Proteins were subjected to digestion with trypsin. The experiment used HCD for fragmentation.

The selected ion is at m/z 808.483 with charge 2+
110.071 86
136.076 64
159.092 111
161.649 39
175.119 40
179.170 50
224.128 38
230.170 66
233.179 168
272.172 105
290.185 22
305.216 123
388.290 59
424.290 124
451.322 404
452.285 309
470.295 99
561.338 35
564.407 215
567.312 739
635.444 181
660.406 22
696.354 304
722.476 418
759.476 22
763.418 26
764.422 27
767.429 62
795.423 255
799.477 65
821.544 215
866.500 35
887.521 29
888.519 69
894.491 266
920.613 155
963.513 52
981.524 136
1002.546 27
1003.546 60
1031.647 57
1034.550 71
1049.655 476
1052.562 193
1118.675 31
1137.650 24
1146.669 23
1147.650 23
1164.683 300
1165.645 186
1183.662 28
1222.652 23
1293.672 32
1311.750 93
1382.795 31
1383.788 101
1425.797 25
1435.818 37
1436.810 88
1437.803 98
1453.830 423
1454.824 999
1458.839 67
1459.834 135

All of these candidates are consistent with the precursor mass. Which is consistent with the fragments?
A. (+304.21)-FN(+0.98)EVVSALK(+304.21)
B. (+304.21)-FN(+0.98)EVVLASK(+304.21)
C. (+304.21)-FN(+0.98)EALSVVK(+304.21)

A = (+304.21)-FN(+0.98)EVVSALK(+304.21). Matched b and y ions: 16 for A, 12 for B and 8 for C.

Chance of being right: 99%
Annotation:
- 567.31: b2
- 1049.66: y7
- 722.48: y4
- 451.32: y1
- 452.29: b1
- 696.35: b3
- 1164.68: y8
- 894.49: b5
- 795.42: b4
- 564.41: y2
- 821.54: y5
- 1052.56: b7
- 1165.65: b8
- 635.44: y3
- 920.61: y6
- 981.52: b6
- 424.29: a1
- 305.22: cleaved tag
- 1034.55: b7-18
- 799.48: p-18(2+)
- 767.43: a4
- 1031.65: y7-18
- 963.51: b6-18
- 866.50: a5
- 1137.65: a8
- 1146.67: y8-18